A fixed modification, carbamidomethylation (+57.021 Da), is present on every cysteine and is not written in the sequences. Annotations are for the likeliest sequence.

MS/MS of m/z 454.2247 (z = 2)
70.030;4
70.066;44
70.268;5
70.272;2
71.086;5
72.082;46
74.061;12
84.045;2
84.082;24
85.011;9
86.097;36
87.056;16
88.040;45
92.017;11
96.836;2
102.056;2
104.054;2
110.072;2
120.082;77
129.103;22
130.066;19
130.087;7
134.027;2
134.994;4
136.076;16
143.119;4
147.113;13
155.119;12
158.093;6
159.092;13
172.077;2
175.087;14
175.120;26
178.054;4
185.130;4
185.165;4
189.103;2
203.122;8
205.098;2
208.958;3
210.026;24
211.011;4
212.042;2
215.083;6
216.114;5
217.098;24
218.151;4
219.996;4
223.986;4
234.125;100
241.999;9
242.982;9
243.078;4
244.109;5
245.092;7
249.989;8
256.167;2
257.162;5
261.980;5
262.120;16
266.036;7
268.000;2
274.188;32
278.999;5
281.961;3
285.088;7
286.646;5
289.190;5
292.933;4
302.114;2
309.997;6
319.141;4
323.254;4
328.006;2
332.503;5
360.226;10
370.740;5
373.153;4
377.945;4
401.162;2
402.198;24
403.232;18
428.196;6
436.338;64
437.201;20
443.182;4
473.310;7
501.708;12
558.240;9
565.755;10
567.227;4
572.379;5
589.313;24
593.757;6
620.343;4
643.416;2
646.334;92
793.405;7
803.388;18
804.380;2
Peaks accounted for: 175.12 is y1+, 274.19 is y2+, 403.23 is y3+, 589.31 is y4+, 646.33 is y5+, 793.41 is y6+, 262.12 is b2+, 319.14 is b3+, 158.09 is y1-NH3+, 257.16 is y2-NH3+, 286.65 is y4-NH3++, 244.11 is b2-H2O+, 245.09 is b2-NH3+, 302.11 is b3-NH3+, 87.06 is a1+, 234.13 is a2+, 205.10 is int(FG), 373.15 is int(GWE), 72.08 is immonium V, 84.05 is immonium E-H2O, 102.06 is immonium E, 120.08 is immonium F, 159.09 is immonium W
Call: NFGWEVR
Assignment confidence: confident
Mods: none | Chemical formula: C42H58N12O11 | Precursor mass error: +0.1 ppm | Intensity explained: 41% | Measured neutral mass: 906.435 Da | Order taken from the database: none
Likely interfering peptide: KYINTPAVIAAAK/3 at m/z 453.94, with 147.11 is y1+, 218.15 is y2+, 289.19 is y3+, 360.23 is y4+, 473.31 is y5+, 572.38 is y6+, 620.34 is b5+, 643.42 is y7+

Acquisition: The enzyme used for digestion was trypsin. The instrument was Q Exactive.